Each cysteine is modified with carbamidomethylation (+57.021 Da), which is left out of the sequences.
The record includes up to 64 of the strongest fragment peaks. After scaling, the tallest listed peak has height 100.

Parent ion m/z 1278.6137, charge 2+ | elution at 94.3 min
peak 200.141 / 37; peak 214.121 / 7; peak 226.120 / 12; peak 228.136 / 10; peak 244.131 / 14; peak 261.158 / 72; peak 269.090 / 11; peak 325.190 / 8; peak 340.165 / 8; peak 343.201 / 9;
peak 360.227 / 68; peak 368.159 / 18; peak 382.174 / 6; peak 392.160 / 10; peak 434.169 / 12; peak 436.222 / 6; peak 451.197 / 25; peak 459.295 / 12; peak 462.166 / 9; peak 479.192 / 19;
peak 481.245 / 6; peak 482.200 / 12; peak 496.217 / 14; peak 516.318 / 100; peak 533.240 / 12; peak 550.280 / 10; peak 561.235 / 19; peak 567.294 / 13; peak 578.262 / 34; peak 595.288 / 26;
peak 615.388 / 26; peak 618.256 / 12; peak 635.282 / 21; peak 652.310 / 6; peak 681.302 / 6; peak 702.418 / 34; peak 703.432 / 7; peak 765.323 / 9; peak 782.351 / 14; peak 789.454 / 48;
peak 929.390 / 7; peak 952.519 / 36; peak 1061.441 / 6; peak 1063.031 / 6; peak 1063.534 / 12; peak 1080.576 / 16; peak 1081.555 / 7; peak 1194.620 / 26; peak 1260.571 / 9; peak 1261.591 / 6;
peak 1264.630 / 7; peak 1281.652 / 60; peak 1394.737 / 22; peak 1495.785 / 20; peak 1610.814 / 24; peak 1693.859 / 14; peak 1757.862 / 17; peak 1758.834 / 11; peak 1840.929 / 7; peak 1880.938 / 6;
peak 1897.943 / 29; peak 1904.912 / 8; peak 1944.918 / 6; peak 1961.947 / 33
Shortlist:
1. NID[Dehydrated]GNVGFM[Oxidation]DTLSNQYSSVGVVNK (confidence 85%)
Molecular formula: C109H170N30O39S
Calculated mass: 2555.1962 Da
Precursor error: +6.5 ppm
Explained intensity: 80%
Backbone bonds with an ion: 20 of 23
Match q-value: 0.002
Observed mass: 2555.213 Da
Stretches of unproven order: N1-I2, D3-G4, N23-K24
What each peak is:
y2 261.16
y3 360.23
y4 459.30
y5 516.32
y6 615.39
y7 702.42
y8 789.45
y9 952.52
y10 1080.58
y11 1194.62
y12 1281.65
y13 1394.74
y14 1495.79
y15 1610.81
y16 1757.86
y17 1904.91
y18 1961.95
b2 228.14
b4 382.17
b5 496.22
b6 595.29
b7 652.31
b10 1061.44
y2-NH3 244.13
y3-NH3 343.20
y12-NH3 1264.63
y16-CH4SO 1693.86
y17-CH4SO 1840.93
y18-CH4SO 1897.94
y18-NH3 1944.92
b5-NH3 479.19
b6-NH3 578.26
b7-NH3 635.28
b8-NH3 782.35
b9-NH3 929.39
a2 200.14
a6 567.29
internal NV 214.12
internal D[Dehydrated]GN 269.09
internal D[Dehydrated]GNV 368.16

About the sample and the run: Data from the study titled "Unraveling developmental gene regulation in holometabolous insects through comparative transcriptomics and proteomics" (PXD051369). The biological source of the sample is Bombyx mori. Experimental condition: material: whole animal; time: egg, freshly laid (white); stage: egg. Digestion: trypsin. Setup: Orbitrap Exploris 480, HCD.